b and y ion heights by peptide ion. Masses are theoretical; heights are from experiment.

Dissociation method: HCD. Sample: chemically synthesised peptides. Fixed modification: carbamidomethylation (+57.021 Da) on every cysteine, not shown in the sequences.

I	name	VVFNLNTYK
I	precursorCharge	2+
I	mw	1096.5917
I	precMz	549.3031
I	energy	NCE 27
|Peak m/z|relative abundance|Annotation|
|---|---|---|
|147.11|2|y1|
|199.14|35|b2|
|310.18|2|y2|
|346.21|2|b3|
|411.22|3|y3|
|450.23|9|y7²⁺|
|460.26|1|b4|
|499.77|2|y8²⁺|
|525.27|6|y4|
|573.34|1|b5|
|638.35|8|y5|
|752.39|18|y6|
|788.43|1|b7|
|899.46|100|y7|
|998.53|9|y8|

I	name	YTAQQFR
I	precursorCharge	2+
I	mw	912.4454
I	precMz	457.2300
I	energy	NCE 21
|Peak m/z|relative abundance|Annotation|
|---|---|---|
|175.12|4|y1|
|265.12|42|b2|
|289.66|2|y4²⁺|
|322.19|7|y2|
|325.17|9|y5²⁺|
|336.16|1|b3|
|375.70|7|y6²⁺|
|450.25|14|y3|
|464.21|3|b4|
|578.30|21|y4|
|592.27|1|b5|
|649.34|100|y5|
|739.34|1|b6|
|750.39|29|y6|

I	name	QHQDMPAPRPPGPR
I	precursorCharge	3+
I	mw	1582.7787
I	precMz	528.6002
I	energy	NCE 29
|Peak m/z|relative abundance|Annotation|
|---|---|---|
|175.12|5|y1|
|262.15|1|y5²⁺|
|266.12|8|b2|
|388.73|2|y7²⁺|
|394.18|2|b3|
|424.25|2|y8²⁺|
|472.77|39|y9²⁺|
|538.30|92|y10²⁺|
|595.81|44|y11²⁺|
|659.84|100|y12²⁺|
|728.37|2|y13²⁺|

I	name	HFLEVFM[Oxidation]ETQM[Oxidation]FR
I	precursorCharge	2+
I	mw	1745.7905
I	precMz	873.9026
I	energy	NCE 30
|Peak m/z|relative abundance|Annotation|
|---|---|---|
|175.12|11|y1|
|285.13|100|b2|
|398.22|25|b3|
|527.26|33|b4|
|626.33|23|b5|
|698.33|6|y5|
|773.40|14|b6|
|827.37|5|y6|
|974.41|10|y7|
|1121.48|28|y8|
|1220.54|14|y9|
|1349.59|10|y10|
|1462.67|26|y11|

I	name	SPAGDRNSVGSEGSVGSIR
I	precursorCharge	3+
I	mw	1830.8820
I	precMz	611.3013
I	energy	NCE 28
|Peak m/z|relative abundance|Annotation|
|---|---|---|
|175.12|16|y1|
|185.09|39|b2|
|256.13|18|b3|
|313.15|8|b4|
|375.24|9|y3|
|393.18|34|b8²⁺|
|432.26|60|y4|
|442.71|27|b9²⁺|
|471.23|11|b10²⁺|
|514.74|15|b11²⁺|
|531.32|26|y5|
|579.26|27|b12²⁺|
|607.77|14|b13²⁺|
|618.36|20|y6|
|651.29|11|b14²⁺|
|675.38|86|y7|
|760.38|18|y15²⁺|
|785.35|26|b8|
|788.89|56|y16²⁺|
|804.42|25|y8|
|824.41|100|y17²⁺|
|872.93|9|y18²⁺|
|884.42|30|b9|
|891.45|13|y9|
|941.44|12|b10|
|948.47|58|y10|

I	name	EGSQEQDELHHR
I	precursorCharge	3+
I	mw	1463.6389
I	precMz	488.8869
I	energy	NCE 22
|Peak m/z|relative abundance|Annotation|
|---|---|---|
|175.12|10|y1|
|225.12|6|y3²⁺|
|281.66|7|y4²⁺|
|312.18|12|y2|
|346.19|12|y5²⁺|
|403.70|100|y6²⁺|
|449.24|15|y3|
|467.73|94|y7²⁺|
|532.25|96|y8²⁺|
|596.28|12|y9²⁺|
|639.79|9|y10²⁺|
|806.39|7|y6|

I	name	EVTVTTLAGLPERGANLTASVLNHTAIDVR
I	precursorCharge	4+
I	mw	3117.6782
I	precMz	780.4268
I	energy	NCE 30
|Peak m/z|relative abundance|Annotation|
|---|---|---|
|175.12|11|y1|
|229.12|25|b2|
|274.19|100|y2|
|330.17|19|b3|
|389.21|3|y3|
|406.22|6|y7²⁺|
|429.23|4|b4|
|502.30|3|y4|
|519.79|6|y9²⁺|
|530.28|5|b5|
|569.32|4|y10²⁺|
|573.34|8|y5|
|612.84|4|y11²⁺|
|648.36|3|y12²⁺|
|674.38|9|y6|
|679.70|3|y19³⁺|
|698.88|4|y13²⁺|
|712.05|24|y20³⁺|
|748.41|7|b15²⁺|
|749.74|3|y21³⁺|
|755.42|5|y14²⁺|
|768.75|37|y22³⁺|
|792.43|42|y23³⁺|
|805.43|4|b16²⁺|
|811.44|12|y7|
|812.44|7|y15²⁺|
|815.45|4|b8|
|830.13|22|y24³⁺|
|863.81|30|y25³⁺|
|897.49|78|y26³⁺|
|925.48|14|y8|
|930.51|16|y27³⁺|
|964.20|29|y28³⁺|
|1038.57|8|y9|
|1067.57|9|y20²⁺|
|1152.62|7|y22²⁺|
|1188.14|6|y23²⁺|
|1309.20|5|b26²⁺|

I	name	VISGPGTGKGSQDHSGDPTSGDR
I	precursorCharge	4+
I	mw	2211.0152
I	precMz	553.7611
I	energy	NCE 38
|Peak m/z|relative abundance|Annotation|
|---|---|---|
|175.12|24|y1|
|213.16|10|b2|
|434.20|10|y4|
|514.72|5|y10²⁺|
|515.23|6|y15³⁺|
|619.28|11|y19³⁺|
|632.30|100|y6|
|638.28|13|y20³⁺|
|667.29|8|y21³⁺|
|708.29|9|y14²⁺|
|800.85|6|y16²⁺|
|804.35|13|y8|
|851.37|6|y17²⁺|
|879.89|7|y18²⁺|
|891.38|22|y9|

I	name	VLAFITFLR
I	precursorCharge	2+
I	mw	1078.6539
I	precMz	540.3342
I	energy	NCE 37
|Peak m/z|relative abundance|Annotation|
|---|---|---|
|175.12|17|y1|
|213.16|39|b2|
|284.20|14|b3|
|288.20|3|y2|
|435.27|6|y3|
|536.32|28|y4|
|649.40|33|y5|
|796.47|40|y6|
|867.51|100|y7|
|980.59|16|y8|

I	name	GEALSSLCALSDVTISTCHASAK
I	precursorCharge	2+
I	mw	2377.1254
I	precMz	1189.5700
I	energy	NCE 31
|Peak m/z|relative abundance|Annotation|
|---|---|---|
|147.11|11|y1|
|187.07|14|b2|
|258.11|53|b3|
|305.18|14|y3|
|371.19|14|b4|
|376.22|18|y4|
|458.22|7|b5|
|513.28|17|y5|
|545.26|14|b6|
|658.34|7|b7|
|673.31|21|y6|
|774.36|19|y7|
|818.37|8|b8|
|860.90|6|y16²⁺|
|861.39|100|y8|
|889.41|15|b9|
|917.45|9|y17²⁺|
|960.96|7|y18²⁺|
|974.47|27|y9|
|1004.48|11|y19²⁺|
|1075.52|57|y10|
|1174.59|33|y11|
|1289.62|33|y12|
|1303.62|8|b13|
|1376.65|86|y13|
|1489.73|44|y14|
|1560.77|33|y15|
|1720.80|51|y16|
|1833.88|6|y17|
|1920.92|12|y18|